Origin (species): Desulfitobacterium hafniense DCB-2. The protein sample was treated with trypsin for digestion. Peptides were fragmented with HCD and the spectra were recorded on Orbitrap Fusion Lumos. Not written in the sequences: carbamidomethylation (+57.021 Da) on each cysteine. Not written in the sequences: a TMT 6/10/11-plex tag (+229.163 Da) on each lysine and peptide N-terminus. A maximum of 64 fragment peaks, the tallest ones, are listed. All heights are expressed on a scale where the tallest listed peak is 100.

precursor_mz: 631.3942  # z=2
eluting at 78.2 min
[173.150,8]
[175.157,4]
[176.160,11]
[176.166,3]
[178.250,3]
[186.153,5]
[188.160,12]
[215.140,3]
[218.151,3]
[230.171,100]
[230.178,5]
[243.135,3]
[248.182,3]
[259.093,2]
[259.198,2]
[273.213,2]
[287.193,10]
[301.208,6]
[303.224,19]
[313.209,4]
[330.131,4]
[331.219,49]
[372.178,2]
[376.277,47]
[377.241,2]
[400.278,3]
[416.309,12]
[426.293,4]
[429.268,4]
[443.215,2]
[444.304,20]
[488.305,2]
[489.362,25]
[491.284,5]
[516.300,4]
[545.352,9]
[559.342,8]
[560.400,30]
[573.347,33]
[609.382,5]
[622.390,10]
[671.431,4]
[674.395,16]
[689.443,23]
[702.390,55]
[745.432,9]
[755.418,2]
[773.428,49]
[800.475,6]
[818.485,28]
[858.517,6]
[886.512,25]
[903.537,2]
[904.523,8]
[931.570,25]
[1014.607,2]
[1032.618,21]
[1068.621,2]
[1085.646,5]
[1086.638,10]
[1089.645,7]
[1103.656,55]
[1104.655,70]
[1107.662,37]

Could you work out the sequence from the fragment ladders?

The precursor, m/z 631.3942 with charge state 2+, has neutral mass 1260.774 Da.

y ions read from the C-terminal end; the starting point is water plus a proton (19.018):
y1 376.277: +357.259 = K(+229.16)
y2 489.362: +113.085 = L/I
y3 560.400: +71.038 = A
y4 689.443: +129.043 = E
y5 818.485: +129.042 = E
y6 931.570: +113.085 = L/I
Delta (MH+ - last y): 330.21 = T with the terminal +229.16

b series, N-terminal residue first, counted from a proton (1.007):
b1 331.219: +330.212 = T with the terminal +229.16
b2 444.304: +113.085 = L/I
b3 573.347: +129.043 = E
b4 702.390: +129.043 = E
b5 773.428: +71.038 = A
b6 886.512: +113.084 = L/I
The gap from the last b ion to the whole peptide (MH+, less water) is 357.26, which corresponds to K(+229.16)

It matches TIEEALK, which is 1260.769 Da by calculation. The masses do not tell L from I, so that choice is not read from the ladders.

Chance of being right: 0.99
Peak annotations:
230.171	whole tag
702.390	b4
331.219	b1
773.428	b5
376.277	y1
573.347	b3
560.400	y3
818.485	y5
931.570	y6
489.362	y2
886.512	b6
689.443	y4
444.304	b2
303.224	a1
674.395	a4
416.309	a2
622.390	precursor-H2O++
745.432	a5
545.352	a3
858.517	a6
800.475	y5-H2O
426.293	b2-H2O
671.431	y4-H2O
330.131	internal EEA
243.135	internal IE
215.140	internal IE-CO
372.178	internal IEE
755.418	b5-H2O
259.093	internal EE
443.215	internal IEEA